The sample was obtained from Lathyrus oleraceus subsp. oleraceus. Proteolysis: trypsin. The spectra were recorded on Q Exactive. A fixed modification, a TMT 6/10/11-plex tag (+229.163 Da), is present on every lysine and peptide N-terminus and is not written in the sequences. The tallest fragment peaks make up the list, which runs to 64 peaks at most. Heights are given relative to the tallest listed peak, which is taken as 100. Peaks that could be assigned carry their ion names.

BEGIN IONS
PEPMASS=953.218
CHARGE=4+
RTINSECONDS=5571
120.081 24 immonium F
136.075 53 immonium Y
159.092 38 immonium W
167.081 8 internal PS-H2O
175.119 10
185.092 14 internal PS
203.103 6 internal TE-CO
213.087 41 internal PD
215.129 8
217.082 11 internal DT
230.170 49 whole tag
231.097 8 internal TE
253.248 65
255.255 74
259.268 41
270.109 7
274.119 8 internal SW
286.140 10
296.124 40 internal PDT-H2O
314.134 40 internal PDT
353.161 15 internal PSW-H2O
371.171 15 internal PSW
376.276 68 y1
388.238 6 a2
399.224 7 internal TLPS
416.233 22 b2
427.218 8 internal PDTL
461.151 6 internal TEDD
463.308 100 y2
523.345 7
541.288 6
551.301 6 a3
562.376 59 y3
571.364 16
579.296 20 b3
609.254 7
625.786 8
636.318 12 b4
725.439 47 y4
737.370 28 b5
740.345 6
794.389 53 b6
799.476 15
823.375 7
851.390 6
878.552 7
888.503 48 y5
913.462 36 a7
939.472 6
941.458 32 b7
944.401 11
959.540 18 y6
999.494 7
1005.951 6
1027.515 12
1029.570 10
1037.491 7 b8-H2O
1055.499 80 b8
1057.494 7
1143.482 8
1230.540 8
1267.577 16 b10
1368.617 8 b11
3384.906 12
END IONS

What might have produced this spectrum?
- GEYGTGFNPDTPDTLPSWLTEDDLAYYVSK [99%]